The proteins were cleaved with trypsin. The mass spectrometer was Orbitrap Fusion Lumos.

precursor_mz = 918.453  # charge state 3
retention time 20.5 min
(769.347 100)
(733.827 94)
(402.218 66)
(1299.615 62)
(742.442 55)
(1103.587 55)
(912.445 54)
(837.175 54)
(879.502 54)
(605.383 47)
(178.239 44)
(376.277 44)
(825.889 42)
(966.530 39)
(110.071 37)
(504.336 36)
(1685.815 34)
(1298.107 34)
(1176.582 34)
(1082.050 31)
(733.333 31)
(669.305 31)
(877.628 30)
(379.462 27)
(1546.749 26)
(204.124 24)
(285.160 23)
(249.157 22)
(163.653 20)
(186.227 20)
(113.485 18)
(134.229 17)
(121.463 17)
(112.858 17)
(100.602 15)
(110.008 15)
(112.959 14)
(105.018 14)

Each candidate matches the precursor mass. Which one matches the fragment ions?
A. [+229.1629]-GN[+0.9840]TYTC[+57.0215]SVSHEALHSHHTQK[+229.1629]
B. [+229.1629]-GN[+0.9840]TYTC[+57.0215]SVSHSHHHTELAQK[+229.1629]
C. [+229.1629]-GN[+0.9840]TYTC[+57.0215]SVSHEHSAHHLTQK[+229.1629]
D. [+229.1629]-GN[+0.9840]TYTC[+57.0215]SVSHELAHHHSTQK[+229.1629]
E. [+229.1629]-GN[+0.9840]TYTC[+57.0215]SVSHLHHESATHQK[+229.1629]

Answer: A

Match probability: 98%
Assigned peaks:
376.277,y1
504.336,y2
605.383,y3
742.442,y4
879.502,y5
966.530,y6
1103.587,y7
1176.582,y18^2+
402.218,b2
669.305,b10^2+
733.827,b11^2+
769.347,b12^2+
825.889,b13^2+
912.445,p-18^3+
110.071,Imm-H